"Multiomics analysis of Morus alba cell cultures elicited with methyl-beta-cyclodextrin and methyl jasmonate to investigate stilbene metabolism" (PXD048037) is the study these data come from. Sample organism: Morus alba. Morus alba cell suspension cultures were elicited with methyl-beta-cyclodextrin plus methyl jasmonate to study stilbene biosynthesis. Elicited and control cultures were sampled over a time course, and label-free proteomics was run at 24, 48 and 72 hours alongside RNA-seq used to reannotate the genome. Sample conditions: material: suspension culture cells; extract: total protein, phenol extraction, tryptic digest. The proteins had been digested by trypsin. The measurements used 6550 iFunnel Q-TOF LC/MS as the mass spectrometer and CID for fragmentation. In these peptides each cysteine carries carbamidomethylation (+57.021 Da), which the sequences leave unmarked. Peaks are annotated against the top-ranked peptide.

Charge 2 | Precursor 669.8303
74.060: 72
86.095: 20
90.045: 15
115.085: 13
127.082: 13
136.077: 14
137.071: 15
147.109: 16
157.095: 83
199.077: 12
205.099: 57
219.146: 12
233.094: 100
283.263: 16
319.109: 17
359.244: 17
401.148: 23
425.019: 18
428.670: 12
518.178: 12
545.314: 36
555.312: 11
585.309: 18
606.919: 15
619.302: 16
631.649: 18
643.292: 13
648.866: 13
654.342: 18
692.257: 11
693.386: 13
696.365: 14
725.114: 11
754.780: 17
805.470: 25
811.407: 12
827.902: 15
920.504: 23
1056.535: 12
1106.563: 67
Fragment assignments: 359.24 y3, 545.31 y4, 805.47 y6, 920.50 y7, 1106.56 y9, 619.30 y10^2, 233.09 b2, 401.15 b4-H2O, 74.06 a1, 205.10 a2, 86.10 immonium L/I
First choice: TMGEDLFWAIR
P(correct): 0.99
Mods: none | Chemical formula: C61H91N15O17S | Mass error: +1.7 ppm | Protein: DA protein (A0A6C0TJ96) | Protein positions: 223-233 | Neutral mass: 1337.646 Da